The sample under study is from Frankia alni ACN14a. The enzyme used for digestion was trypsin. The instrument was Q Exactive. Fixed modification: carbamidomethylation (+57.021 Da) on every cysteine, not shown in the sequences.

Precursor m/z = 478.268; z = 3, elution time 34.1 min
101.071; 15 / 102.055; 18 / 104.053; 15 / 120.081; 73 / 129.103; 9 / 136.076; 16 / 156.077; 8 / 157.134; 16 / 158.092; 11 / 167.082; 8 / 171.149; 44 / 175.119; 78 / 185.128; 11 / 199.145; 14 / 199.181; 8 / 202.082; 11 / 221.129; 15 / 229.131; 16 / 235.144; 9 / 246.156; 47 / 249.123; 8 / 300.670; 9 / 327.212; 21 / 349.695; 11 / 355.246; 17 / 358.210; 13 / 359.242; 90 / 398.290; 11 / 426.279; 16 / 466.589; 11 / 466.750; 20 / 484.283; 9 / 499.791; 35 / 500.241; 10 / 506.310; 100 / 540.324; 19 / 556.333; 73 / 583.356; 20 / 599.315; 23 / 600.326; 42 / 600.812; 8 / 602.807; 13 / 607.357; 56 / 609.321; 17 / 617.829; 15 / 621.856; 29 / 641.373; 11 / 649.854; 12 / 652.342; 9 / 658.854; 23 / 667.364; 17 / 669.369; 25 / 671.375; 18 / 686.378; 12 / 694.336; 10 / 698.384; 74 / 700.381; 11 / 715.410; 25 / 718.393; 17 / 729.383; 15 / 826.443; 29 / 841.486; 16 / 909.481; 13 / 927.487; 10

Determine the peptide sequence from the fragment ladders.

Converting the precursor at m/z 478.268 (3+) to neutral mass gives 1431.782 Da.

y ladder (C-terminus first), start = water + proton (19.018):
y1 175.119: +156.101 = R
y2 246.156: +71.037 = A
y3 359.242: +113.086 = L/I
y4 506.310: +147.068 = F
y5 607.357: +101.047 = T
Beyond the last y ion, up to the whole peptide (MH+): 825.43 = a gap of unknown composition

b series | from N-terminus | start H+ (1.007):
b2 199.145: +198.138 = a mass that would fit V + V
b3 355.246: +156.101 = R
b5 583.356: +228.110 = tentatively D + L/I, or E + V, or M + P, order unknown
b6 698.384: +115.028 = D
b7 826.443: +128.059 = Q
b8 927.487: +101.044 = T

Sequence with mass gaps: <198.138>R<228.110>DQTFLAR. Read L as L or I.

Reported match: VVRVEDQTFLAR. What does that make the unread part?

VV accounts for the 198.138 gap (calc. 198.137).
VE accounts for the 228.110 gap (calc. 228.111).
Whole peptide: calculated 1431.783 Da, measured 1431.782.

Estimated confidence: very strong
Assigned peaks:
175.119 → y1
246.156 → y2
359.242 → y3
506.310 → y4
607.357 → y5
617.829 → y10^2
667.364 → y11^2
199.145 → b2
355.246 → b3
583.356 → b5
698.384 → b6
349.695 → b6^2
826.443 → b7
927.487 → b8
158.092 → y1-17
229.131 → y2-17
718.393 → y6-17
609.321 → y10-17^2
658.854 → y11-17^2
909.481 → b8-18
171.149 → a2
157.134 → int(LA-28)
185.128 → int(LA)
221.129 → int(TF-28)
249.123 → int(TF)
101.071 → immonium Q
102.055 → immonium E
120.081 → immonium F